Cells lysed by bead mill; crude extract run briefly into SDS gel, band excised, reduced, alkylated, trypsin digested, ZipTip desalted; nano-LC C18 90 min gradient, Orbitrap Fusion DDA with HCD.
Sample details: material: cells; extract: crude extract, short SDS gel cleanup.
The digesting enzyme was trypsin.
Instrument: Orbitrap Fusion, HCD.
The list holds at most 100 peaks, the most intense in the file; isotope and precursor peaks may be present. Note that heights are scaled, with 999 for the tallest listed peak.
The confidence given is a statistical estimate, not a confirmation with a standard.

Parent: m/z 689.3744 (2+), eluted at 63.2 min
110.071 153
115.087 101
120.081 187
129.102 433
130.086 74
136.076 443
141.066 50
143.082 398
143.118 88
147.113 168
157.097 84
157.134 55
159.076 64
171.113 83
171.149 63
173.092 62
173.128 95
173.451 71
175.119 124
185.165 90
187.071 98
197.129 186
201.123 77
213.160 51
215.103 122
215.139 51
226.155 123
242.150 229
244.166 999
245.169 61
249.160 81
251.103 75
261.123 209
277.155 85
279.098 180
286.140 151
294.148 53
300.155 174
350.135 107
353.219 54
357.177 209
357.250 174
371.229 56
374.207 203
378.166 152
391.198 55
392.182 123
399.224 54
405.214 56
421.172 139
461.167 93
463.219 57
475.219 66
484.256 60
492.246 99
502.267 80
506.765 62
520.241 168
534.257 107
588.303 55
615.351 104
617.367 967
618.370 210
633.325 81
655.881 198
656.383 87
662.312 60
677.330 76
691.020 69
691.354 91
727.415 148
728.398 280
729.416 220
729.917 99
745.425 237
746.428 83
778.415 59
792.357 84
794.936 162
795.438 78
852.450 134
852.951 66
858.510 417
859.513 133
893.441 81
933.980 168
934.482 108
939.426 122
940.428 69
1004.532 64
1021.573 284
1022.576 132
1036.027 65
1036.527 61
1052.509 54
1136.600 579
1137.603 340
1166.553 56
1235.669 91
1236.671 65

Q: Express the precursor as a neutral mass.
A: Subtract 1.00728 from the m/z and multiply the result by 2: 1376.734 Da.

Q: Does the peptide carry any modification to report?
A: None.

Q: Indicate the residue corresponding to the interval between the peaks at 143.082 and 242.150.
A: Subtraction gives 99.068, which matches the residue mass of valine (V) (99.068).

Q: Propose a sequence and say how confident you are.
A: AAVDYLQPYLPK
Estimated confidence: confident, 99%
Other contenders: none found

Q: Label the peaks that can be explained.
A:
  115.087 a(2)+
  129.102 y(1)-H2O+
  130.086 y(1)-NH3+
  136.076 Y immonium
  143.082 b(2)+
  143.118 AV-CO internal
  147.113 y(1)+
  171.113 AV internal
  215.103 VD internal
  226.155 y(2)-H2O+
  242.150 b(3)+
  244.166 y(2)+
  245.169 y(2)+ 13C
  249.160 YL-CO internal
  251.103 DY-CO internal
  261.123 PY internal
  277.155 YL internal
  279.098 DY internal
  286.140 AVD internal
  357.177 b(4)+
  357.250 y(3)+
  374.207 PYL internal
  378.166 VDY internal
  392.182 DYL internal
  405.214 YLQ internal
  492.246 a(5)+
  502.267 YLQP internal
  520.241 b(5)+
  617.367 y(5)+
  618.370 y(5)+ 13C
  633.325 b(6)+
  728.398 y(6)-NH3+
  745.425 y(6)+
  746.428 y(6)+ 13C
  858.510 y(7)+
  859.513 y(7)+ 13C
  1021.573 y(8)+
  1022.576 y(8)+ 13C
  1136.600 y(9)+
  1137.603 y(9)+ 13C
  1235.669 y(10)+
  1236.671 y(10)+ 13C